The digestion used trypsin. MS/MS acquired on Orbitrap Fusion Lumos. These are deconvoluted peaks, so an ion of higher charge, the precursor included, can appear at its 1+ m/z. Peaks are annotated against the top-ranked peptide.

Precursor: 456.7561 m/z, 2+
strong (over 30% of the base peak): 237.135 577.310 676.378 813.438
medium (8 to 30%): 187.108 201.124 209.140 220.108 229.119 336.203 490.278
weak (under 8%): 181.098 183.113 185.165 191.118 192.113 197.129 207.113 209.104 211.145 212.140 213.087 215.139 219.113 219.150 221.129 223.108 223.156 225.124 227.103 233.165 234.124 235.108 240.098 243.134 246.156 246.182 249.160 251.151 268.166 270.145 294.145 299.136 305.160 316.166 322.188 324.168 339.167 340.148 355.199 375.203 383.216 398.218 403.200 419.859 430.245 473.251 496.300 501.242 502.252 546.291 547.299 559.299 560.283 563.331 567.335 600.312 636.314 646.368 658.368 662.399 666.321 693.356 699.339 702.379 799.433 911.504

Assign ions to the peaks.
322.188 y2 +FR, 490.278 y4 +PA, 577.310 y5 +S, 676.378 y6 +V, 813.438 y7 +H, 237.135 b2 +VH, 336.203 b3 +V, 305.160 y2-NH3, 473.251 y4-NH3, 559.299 y5-H2O, 560.283 y5-NH3, 658.368 y6-H2O, 398.218 y7-H2O 2+, 209.140 a2, 187.108 int VS, 191.118 int AF-CO, 219.113 int AF, 316.166 int PAF, 324.168 int HVS, 355.199 int VSPA, 403.200 int SPAF

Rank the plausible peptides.
VHVSPAFR - very high, 99%

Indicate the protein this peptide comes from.
Small ribosomal subunit protein uS17A (RPS11A, P0CX47), residues 109 to 116.

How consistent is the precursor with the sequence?
Calculated m/z 456.7561 implies an error of -0.1 ppm.